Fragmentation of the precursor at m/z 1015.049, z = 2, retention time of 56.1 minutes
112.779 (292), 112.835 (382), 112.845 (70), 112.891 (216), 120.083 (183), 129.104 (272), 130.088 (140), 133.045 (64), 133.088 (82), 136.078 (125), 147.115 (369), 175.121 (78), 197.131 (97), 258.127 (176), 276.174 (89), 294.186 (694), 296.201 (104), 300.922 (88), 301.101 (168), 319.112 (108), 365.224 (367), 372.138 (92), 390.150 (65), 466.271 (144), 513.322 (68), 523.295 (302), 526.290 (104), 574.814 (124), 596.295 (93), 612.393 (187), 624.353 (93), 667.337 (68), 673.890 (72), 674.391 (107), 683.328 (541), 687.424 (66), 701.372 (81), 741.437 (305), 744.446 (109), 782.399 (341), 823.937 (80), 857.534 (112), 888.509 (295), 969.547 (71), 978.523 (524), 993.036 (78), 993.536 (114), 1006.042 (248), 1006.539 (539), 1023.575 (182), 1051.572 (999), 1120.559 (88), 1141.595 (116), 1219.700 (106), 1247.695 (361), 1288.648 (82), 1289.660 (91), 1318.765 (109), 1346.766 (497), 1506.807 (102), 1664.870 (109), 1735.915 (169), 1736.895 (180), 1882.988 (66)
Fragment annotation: 1051.572 b9; 294.186 y2; 683.328 y6; 1006.539 precursor-NH3++; 978.523 y9; 1346.766 b12; 147.115 y1; 365.224 y3; 1247.695 b11; 782.399 y7; 741.437 b7; 523.295 y5; 888.509 b8; 129.104 y1-H2O; 1006.042 precursor-H2O++; 612.393 b6; 120.083 immonium F; 1023.575 a9; 1735.915 b16; 301.101 internal C[Carbamidomethyl]GT-H2O; 466.271 y4; 130.088 y1-NH3; 136.078 immonium Y; 574.814 b10++; 1141.595 y10; 1664.870 b15; 1318.765 a12; 319.112 internal C[Carbamidomethyl]GT; 674.391 b12++ isotope; 1219.700 a11; 296.201 internal PVV; 526.290 b9++; 1506.807 b13; 197.131 internal PV; 624.353 b11++; 1289.660 y11 isotope; 276.174 y2-H2O; 1288.648 y11; 823.937 b15-H2O++; 673.890 b12++; 513.322 b5; 1882.988 b17; 390.150 internal C[Carbamidomethyl]GTA; 133.045 immonium C(cam)
Suggested sequence: RATLAVEFYPVVC[Carbamidomethyl]GTAFK
Certainty: almost certain
Other contenders: none
Modified residues: carbamidomethylation on C13 | Backbone bonds with an ion: 13 of 17 | From protein: Elongation factor G (fusA, A0A1D2JVD7) | Observed mass: 2028.083 Da | Stretches of unproven order: R1-A5

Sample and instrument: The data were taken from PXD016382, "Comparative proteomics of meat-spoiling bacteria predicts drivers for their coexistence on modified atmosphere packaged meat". Sample conditions: material: bacterial cells; medium: meat simulation medium; time: exponential growth phase. Cleaved with trypsin. Spectra were acquired by HCD fragmentation; the instrument was Q Exactive HF-X.